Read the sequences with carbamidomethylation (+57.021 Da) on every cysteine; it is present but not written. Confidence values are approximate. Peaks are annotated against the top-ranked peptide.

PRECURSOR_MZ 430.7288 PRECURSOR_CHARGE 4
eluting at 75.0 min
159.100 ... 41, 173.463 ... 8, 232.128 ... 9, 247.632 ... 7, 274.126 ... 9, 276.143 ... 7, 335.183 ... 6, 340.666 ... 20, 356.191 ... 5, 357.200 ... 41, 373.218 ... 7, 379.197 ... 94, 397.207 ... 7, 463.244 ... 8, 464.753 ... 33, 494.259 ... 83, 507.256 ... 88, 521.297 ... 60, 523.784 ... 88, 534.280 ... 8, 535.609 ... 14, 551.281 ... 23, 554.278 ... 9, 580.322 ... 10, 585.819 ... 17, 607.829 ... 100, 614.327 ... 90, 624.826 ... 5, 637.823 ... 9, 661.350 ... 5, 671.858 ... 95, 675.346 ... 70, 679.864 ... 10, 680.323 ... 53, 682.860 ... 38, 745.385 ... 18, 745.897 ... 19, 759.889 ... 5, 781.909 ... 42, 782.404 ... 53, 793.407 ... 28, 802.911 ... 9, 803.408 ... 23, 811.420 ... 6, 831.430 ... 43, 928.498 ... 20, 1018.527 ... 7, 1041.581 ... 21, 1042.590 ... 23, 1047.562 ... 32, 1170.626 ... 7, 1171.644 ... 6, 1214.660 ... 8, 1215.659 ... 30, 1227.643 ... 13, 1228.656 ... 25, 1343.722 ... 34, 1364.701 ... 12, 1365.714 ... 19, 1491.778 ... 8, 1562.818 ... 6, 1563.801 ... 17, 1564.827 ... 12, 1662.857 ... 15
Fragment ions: 373.22 = y3 +TPR, 159.10 = z1 +R, 357.20 = z3 +TP, 494.26 = z4 +H, 247.63 = z4²⁺, 551.28 = z5 +G, 276.14 = z5²⁺, 680.32 = z6 +E, 340.67 = z6²⁺, 793.41 = z7 +L, 397.21 = z7²⁺, 523.78 = z9²⁺ +RP, 1214.66 = z11 +AP, 607.83 = z11²⁺, 671.86 = z12²⁺ +Q, 745.39 = z13²⁺ +F, 802.91 = z14²⁺ +D, 535.61 = z14³⁺, 232.13 = c2 +VD, 379.20 = c3 +F, 507.26 = c4 +Q, 675.35 = c6 +AP, 928.50 = c8 +RP, 464.75 = c8²⁺, 1041.58 = c9 +L, 521.30 = c9²⁺, 1170.63 = c10 +E, 585.82 = c10²⁺, 1227.64 = c11 +G, 614.33 = c11²⁺, 1364.70 = c12 +H, 682.86 = c12²⁺, 1562.82 = c14 +TP, 781.91 = c14²⁺, 1047.56 = z9+H, 1215.66 = z11+H, 1343.72 = z12+H, 782.40 = c14²⁺+i, 1042.59 = c9+i, 1365.71 = c12+i
Top candidate: VDFQAPRPLEGHTPR
Posterior probability: 99%
Mods: none
Formula: C76H118N24O22
Monoisotopic mass: 1718.8853 Da
Mass error: +0.5 ppm
Intensity explained: 84%
Backbone bonds with an ion: 11 of 14
Protein's organism: Mus musculus
Precursor neutral mass: 1718.886 Da

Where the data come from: The sample comes from Mus musculus. Sample details: run type: fraction series; strain: C57BL/6; material: hippocampus; extract: synaptosome fraction; treatment: DSSO cross-linking; fraction: SCX fraction 19. Proteins were digested with trypsin. The instrument in this experiment was LTQ Orbitrap Elite; ions were fragmented by ETD.